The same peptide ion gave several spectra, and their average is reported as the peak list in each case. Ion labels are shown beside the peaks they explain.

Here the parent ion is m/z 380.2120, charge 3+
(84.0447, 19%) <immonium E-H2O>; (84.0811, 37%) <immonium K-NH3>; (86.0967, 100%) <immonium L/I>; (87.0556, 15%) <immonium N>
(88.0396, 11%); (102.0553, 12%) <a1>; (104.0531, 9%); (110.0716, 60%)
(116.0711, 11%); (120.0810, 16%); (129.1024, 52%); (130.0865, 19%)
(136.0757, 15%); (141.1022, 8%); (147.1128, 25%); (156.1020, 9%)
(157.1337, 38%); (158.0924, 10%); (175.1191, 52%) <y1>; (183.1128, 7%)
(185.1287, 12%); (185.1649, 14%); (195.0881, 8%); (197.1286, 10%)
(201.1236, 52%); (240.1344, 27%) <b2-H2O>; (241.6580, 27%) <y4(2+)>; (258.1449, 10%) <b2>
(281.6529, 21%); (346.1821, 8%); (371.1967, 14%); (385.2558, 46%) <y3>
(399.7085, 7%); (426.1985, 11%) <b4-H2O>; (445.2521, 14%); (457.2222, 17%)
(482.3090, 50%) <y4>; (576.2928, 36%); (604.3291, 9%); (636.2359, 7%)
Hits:
1. EKGEVNPPLR | high
Modified residues: none | From protein: Glycerol-3-phosphate acyltransferase (plsB, P0A7A7) | Residues: 136-145 | Species: Escherichia coli | Order taken from the database: E1-K2, G3-N6, P8-L9

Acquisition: Organism: Escherichia coli. Precursors were fragmented using HCD.